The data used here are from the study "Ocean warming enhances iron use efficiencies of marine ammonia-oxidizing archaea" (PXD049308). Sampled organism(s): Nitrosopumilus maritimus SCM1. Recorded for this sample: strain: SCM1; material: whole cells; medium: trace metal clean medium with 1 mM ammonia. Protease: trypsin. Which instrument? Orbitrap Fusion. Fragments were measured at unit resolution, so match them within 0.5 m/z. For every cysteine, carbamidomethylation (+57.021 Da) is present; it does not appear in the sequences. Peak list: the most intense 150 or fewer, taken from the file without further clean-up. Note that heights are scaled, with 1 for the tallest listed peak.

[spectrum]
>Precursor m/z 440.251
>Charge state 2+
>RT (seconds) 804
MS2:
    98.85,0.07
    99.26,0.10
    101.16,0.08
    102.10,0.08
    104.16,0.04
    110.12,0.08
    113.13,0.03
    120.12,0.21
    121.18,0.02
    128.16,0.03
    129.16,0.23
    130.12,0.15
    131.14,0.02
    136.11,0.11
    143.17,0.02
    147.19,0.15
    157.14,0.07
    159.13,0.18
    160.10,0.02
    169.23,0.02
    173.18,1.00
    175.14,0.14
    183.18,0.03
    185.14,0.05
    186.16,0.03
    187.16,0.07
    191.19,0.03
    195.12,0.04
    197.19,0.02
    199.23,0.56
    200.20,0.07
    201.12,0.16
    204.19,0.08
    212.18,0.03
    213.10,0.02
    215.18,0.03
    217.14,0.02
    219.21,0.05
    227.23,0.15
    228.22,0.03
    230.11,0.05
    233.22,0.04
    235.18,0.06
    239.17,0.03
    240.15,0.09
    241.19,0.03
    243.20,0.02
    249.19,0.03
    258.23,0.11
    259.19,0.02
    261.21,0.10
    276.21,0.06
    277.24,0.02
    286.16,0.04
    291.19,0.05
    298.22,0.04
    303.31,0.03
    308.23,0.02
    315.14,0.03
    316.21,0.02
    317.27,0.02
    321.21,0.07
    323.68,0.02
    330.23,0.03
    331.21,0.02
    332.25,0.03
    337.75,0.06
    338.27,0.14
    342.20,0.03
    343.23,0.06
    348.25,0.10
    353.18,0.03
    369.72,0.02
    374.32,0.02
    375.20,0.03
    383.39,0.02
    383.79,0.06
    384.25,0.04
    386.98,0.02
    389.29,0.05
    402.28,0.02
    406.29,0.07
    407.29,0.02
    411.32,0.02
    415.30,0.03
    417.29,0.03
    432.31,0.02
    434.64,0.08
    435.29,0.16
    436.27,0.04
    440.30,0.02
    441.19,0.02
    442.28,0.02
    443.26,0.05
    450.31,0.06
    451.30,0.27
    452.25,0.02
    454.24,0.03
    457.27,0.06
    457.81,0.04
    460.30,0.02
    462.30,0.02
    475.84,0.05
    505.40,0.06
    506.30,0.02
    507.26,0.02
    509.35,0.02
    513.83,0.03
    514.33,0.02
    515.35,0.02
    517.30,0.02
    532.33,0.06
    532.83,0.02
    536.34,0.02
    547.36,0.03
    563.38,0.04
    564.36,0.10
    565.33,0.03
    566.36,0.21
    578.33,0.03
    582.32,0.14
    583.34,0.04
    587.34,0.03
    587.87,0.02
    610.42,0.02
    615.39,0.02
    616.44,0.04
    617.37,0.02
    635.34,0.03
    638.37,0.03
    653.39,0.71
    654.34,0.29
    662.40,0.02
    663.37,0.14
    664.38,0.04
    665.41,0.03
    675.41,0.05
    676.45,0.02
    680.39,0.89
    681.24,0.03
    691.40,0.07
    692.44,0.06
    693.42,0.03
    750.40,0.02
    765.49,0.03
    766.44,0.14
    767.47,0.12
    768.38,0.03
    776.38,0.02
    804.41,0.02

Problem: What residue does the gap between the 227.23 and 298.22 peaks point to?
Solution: Subtraction gives 70.99, which matches the residue mass of alanine (A) (71.04).

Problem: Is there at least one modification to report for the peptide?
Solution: Modifications to report: none.

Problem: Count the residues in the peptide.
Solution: 9 amino acid residues.

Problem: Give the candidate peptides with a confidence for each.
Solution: IIAFSSGGK (confidence 0.99)

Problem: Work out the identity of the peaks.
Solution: imm. F at 120.12 | y_1-H2O at 129.16 | y_1 at 147.19 | a_2 at 199.23 | y_2 at 204.19 | b_2 at 227.23 | y_3 at 261.21 | b_3 at 298.22 | y_4-H2O at 330.23 | y_4 at 348.25 | y_5 at 435.29 | y_5 M+1 at 436.27 | b_5-H2O at 514.33 | b_5 at 532.33 | y_6-H2O at 564.36 | y_6 at 582.32 | y_6 M+1 at 583.34 | y_7 at 653.39 | y_7 M+1 at 654.34 | y_8 at 766.44

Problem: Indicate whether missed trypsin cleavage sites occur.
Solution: No, none.

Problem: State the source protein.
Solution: Transcriptional regulator, RpiR family (Nmar_0167, A9A1U2), residues 101 to 109.